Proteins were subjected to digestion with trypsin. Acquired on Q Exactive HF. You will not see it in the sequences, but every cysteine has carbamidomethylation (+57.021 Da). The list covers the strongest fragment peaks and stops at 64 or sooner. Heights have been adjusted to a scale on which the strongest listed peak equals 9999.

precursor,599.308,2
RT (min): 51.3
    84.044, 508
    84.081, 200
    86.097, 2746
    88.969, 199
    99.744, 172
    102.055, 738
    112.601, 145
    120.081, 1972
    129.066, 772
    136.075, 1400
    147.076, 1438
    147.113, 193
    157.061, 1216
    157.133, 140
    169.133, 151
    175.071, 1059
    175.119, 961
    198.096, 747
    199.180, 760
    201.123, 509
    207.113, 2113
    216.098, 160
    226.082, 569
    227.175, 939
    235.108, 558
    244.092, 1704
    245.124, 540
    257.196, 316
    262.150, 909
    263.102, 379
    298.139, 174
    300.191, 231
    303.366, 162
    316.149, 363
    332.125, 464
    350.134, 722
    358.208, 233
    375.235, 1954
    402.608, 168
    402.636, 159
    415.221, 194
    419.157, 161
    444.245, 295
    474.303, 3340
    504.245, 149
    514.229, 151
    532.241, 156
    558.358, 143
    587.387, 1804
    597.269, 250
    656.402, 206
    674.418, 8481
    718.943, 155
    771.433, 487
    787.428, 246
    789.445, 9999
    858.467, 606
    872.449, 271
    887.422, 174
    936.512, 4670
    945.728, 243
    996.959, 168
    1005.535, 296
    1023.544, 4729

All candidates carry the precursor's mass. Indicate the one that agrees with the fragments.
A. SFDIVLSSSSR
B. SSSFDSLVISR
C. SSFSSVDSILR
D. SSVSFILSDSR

Option B: SSSFDSLVISR. Series b and y, matched ions: 4 for A, 10 for B, 4 for C and 4 for D.

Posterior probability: 99%
Fragment matches: [(86.097, "L/I immonium"), (120.081, "F immonium"), (147.076, "a2"), (157.061, "b2-H2O"), (175.071, "b2"), (175.119, "y1"), (201.123, "int SL"), (207.113, "int SF-CO"), (235.108, "int SF"), (244.092, "b3-H2O"), (245.124, "y2-NH3"), (262.150, "y2"), (263.102, "int FD"), (298.139, "int DSL-H2O"), (300.191, "int SLV"), (316.149, "int DSL"), (332.125, "int SFD-H2O"), (350.134, "int SFD"), (358.208, "y3-NH3"), (375.235, "y3"), (415.221, "int DSLV"), (474.303, "y4"), (587.387, "y5"), (656.402, "y6-H2O"), (674.418, "y6"), (771.433, "y7-H2O"), (789.445, "y7"), (936.512, "y8"), (1005.535, "y9-H2O"), (1023.544, "y9")]